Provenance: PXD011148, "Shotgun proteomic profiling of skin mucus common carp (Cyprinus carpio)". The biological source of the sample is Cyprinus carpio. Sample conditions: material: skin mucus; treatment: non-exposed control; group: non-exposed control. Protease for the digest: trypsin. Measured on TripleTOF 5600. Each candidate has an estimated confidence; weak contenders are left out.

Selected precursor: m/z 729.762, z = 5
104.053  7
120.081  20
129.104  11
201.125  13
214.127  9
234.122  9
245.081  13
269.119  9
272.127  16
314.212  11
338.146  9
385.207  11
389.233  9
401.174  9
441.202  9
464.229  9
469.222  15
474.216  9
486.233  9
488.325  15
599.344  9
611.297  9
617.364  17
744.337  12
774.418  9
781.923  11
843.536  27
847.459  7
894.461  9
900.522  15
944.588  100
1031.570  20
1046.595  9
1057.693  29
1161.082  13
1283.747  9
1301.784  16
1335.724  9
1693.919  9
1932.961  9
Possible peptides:
1. AGAGSFAEAMANFVNEKQQMQVLNDRLATYLEK - 60%
Precursor neutral mass: 3643.774 Da
Ion assignments:
imm(F)	120.081
y19++	1161.082
b9-H2O	744.337
y13++	781.923
y11	1335.724
y3	389.233
y22+++	894.461
y14	1693.919
y16-NH3	1932.961
y14++	847.459
imm(M)	104.053